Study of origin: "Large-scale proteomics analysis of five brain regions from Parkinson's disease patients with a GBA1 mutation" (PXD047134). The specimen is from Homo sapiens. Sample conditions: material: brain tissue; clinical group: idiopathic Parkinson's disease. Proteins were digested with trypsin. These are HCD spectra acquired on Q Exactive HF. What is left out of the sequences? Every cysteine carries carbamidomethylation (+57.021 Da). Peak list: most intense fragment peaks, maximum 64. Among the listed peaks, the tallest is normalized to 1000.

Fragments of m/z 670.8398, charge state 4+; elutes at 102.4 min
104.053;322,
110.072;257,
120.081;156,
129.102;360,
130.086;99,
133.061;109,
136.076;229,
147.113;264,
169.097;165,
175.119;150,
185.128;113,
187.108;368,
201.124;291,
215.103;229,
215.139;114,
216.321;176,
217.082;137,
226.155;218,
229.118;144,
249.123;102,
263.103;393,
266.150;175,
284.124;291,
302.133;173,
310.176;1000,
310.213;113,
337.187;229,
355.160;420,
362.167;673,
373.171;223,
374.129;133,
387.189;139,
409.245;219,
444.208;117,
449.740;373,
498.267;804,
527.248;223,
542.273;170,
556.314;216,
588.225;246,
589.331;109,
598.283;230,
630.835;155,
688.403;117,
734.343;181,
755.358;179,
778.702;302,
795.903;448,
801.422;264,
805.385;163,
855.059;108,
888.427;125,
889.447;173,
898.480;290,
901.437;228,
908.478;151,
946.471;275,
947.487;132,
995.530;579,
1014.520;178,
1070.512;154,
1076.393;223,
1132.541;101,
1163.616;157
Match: [+42.0106]-SATAATAPPAAPAGEGGPPAPPPNLTSNR (90%)
Elemental formula: C115H182N34O40
Precursor error: +1.8 ppm
Bonds covered: 9 of 28
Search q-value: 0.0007
Protein: Vesicle-associated membrane protein 2 (VAMP2, P63027)
Stretches of unproven order: S1-T3, T6-G17, P19-A20, P23-N28
Fragment assignments: 175.12: y1 +R | 801.42: y7 | 898.48: y8 +P | 449.74: y8 2+ | 995.53: y9 +P | 498.27: y9 2+ | 1163.62: y11 +PA | 630.84: y12 2+ +P | 302.13: b3 +[+42.0106]-SAT | 373.17: b4 +A | 444.21: b5 +A | 284.12: b3-H2O | 355.16: b4-H2O | 527.25: b6-H2O | 598.28: b7-H2O | 266.15: internal APP | 337.19: internal APPA